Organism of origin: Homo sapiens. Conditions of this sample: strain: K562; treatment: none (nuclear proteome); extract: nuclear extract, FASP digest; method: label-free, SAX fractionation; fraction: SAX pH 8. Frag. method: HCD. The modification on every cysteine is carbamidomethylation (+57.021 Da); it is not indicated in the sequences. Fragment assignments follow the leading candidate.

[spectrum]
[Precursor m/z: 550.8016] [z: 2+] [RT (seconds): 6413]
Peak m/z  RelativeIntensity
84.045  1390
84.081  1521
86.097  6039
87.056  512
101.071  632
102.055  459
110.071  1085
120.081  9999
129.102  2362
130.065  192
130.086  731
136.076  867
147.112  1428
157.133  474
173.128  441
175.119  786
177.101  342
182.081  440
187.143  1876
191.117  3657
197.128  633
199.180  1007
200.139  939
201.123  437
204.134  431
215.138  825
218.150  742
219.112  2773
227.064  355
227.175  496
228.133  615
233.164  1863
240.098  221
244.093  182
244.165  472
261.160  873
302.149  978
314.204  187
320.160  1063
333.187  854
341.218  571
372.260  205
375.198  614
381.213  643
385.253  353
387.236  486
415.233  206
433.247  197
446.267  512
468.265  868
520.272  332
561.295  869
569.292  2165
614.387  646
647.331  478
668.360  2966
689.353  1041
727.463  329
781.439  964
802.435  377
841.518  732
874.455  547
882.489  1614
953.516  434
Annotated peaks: 147.112 is y1, 218.150 is y2, 381.213 is y3, 569.292 is y5, 668.360 is y6, 781.439 is y7, 882.489 is y8, 953.516 is y9, 219.112 is b2, 320.160 is b3, 433.247 is b4, 129.102 is y1-H2O, 130.086 is y1-NH3, 200.139 is y2-H2O, 201.123 is y2-NH3, 468.265 is y9-H2O++, 302.149 is b3-H2O, 415.233 is b4-H2O, 191.117 is a2, 187.143 is internal TL-CO, 197.128 is internal TL-H2O, 215.138 is internal TL, 84.081 is Imm-K-NH3, 86.097 is Imm-L/I, 120.081 is Imm-F, 136.076 is Imm-Y
Peptide call: FATLVSTYAK 0.99
Modifications: none
Error: -2.5 ppm
Share of listed intensity explained: 68%
Bonds covered: 8 of 9
Protein: General transcription and DNA repair factor IIH helicase subunit XPD (ERCC2, P18074)
Protein's organism: Homo sapiens
Order taken from the database: S6-T7